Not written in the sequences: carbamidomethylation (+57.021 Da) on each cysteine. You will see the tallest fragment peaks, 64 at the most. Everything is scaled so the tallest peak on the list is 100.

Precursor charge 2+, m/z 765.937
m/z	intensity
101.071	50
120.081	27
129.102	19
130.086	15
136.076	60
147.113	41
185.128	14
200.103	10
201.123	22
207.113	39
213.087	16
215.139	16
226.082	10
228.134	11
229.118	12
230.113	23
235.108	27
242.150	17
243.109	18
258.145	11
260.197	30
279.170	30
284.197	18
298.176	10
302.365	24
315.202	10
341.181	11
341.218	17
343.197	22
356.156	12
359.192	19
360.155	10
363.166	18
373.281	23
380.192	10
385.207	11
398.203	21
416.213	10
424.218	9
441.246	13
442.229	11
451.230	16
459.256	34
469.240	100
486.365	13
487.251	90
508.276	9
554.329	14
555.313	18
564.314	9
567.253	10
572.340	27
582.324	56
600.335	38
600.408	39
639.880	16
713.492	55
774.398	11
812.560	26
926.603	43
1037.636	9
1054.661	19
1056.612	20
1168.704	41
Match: YAQNQNVINLLIK
Match confidence: secure
PTMs: none
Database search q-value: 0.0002
Measured neutral mass: 1529.859 Da
Order not shown by the fragments: Y1-A2
Peak annotations: 147.11 y1; 260.20 y2; 373.28 y3; 486.37 y4; 600.41 y5; 713.49 y6; 812.56 y7; 926.60 y8; 1054.66 y9; 1168.70 y10; 235.11 b2; 363.17 b3; 129.10 y1-H2O; 130.09 y1-NH3; 1037.64 y9-NH3; 207.11 a2; 341.22 internal-INL; 441.25 internal-NVIN; 101.07 Q immonium; 136.08 Y immonium

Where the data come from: The sample derives from Legionella pneumophila. Digestion enzyme: trypsin. Mass spectrometer Q Exactive, fragmentation HCD.